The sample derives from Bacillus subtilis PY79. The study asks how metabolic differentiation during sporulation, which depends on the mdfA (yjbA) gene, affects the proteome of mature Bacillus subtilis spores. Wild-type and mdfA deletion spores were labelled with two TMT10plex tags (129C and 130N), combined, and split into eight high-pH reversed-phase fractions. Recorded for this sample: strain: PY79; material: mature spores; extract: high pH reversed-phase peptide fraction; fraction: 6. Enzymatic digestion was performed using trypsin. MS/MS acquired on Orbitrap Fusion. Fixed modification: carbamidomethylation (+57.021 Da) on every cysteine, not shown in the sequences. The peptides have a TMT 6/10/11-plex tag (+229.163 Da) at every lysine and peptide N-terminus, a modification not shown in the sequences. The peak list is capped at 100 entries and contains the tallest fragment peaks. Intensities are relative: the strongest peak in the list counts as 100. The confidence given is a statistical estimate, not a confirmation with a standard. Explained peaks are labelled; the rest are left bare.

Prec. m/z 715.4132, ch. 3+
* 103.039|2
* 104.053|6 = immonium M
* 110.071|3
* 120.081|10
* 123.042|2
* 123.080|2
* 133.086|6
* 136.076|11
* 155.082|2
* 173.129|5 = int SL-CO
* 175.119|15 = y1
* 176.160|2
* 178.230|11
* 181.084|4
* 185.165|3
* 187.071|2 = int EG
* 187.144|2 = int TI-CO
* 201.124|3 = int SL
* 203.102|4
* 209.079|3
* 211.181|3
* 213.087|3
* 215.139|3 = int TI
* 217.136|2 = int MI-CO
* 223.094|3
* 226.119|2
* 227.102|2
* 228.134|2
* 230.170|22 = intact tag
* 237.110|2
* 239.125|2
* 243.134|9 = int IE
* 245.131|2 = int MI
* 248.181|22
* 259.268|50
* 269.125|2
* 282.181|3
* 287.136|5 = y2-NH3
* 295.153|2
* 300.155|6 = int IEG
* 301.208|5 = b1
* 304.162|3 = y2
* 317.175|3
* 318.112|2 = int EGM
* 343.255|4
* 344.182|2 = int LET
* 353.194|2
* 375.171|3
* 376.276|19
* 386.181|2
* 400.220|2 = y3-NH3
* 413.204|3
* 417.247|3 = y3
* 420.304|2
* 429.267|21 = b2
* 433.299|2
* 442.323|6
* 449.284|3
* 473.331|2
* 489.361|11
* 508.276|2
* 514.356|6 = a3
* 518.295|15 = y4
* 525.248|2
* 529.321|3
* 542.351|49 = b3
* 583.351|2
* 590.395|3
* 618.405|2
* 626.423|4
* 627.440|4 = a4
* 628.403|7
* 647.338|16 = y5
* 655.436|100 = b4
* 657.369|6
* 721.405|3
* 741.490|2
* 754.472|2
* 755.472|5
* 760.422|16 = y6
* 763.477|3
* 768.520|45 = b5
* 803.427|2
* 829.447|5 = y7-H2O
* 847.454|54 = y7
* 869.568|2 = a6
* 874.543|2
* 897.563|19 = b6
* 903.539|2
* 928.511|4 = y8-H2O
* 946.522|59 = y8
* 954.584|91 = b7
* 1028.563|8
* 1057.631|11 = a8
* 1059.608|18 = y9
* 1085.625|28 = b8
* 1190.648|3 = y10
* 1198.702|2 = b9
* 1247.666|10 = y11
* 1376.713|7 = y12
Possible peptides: {"AQLLIEGMIVSLETIER": "confident, 99%"}
Monoisotopic mass: 2143.2125 Da
Share of listed intensity explained: 71%
Bonds covered: 16 of 16
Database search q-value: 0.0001
From protein: Ribosomal processing cysteine protease Prp (prp, P26942)
Neutral mass: 2143.218 Da
Stretches of unproven order: none